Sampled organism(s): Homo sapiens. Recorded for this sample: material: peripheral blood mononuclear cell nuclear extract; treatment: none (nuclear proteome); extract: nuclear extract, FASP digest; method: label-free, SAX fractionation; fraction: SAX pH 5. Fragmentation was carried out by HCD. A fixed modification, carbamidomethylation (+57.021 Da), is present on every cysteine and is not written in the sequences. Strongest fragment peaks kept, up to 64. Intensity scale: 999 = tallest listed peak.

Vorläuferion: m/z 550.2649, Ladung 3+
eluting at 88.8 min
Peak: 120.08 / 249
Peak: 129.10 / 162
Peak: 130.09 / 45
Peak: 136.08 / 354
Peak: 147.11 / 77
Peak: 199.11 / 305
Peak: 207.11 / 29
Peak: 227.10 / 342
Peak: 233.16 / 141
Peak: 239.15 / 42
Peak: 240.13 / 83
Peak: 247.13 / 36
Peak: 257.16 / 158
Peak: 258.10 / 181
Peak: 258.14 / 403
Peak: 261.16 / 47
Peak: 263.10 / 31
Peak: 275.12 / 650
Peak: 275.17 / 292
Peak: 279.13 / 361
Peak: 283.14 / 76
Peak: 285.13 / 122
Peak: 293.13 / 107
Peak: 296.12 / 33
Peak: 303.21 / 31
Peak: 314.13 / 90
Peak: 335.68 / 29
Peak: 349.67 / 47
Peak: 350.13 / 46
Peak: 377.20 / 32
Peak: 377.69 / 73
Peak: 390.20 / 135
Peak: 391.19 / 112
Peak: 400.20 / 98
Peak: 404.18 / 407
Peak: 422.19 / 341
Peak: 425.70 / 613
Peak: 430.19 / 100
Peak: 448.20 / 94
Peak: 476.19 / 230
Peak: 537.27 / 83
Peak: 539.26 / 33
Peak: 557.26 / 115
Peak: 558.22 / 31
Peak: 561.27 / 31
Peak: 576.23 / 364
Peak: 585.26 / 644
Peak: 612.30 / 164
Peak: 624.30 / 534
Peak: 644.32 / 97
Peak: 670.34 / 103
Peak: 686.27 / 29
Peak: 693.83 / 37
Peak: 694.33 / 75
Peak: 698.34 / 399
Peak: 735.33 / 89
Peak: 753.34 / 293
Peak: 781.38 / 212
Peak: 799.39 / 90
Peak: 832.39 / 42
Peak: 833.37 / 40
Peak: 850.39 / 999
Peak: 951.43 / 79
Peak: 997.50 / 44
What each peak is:
- 147.11: y1 +K
- 275.17: y2 +Q
- 390.20: y3 +D
- 537.27: y4 +F
- 624.30: y5 +S
- 753.34: y6 +E
- 850.39: y7 +P
- 425.70: y7++
- 951.43: y8 +T
- 275.12: b2 +HH
- 422.19: b3 +F
- 585.26: b4 +Y
- 293.13: b4++
- 698.34: b5 +L
- 349.67: b5++
- 799.39: b6 +T
- 400.20: b6++
- 129.10: y1-H2O
- 130.09: y1-NH3
- 257.16: y2-H2O
- 258.14: y2-NH3
- 735.33: y6-H2O
- 832.39: y7-H2O
- 833.37: y7-NH3
- 404.18: b3-H2O
- 781.38: b6-H2O
- 391.19: b6-H2O++
- 247.13: a2
- 557.26: a4
- 670.34: a5
- 199.11: int(TP)
- 227.10: int(PE)
- 263.10: int(FD)
- 285.13: int(HF)
- 296.12: int(PES-H2O)
- 314.13: int(PES)
- 350.13: int(SFD)
- 448.20: int(HFY)
- 576.23: int(PESFD)
- 120.08: immonium F
- 136.08: immonium Y
Potential peptides:
1. HHFYLTPESFDQK, probability 99%
Theoretical neutral mass: 1647.7682 Da
Precursor mass error: +2.9 ppm
Explained intensity: 83%
Order not fixed by the main ion series: none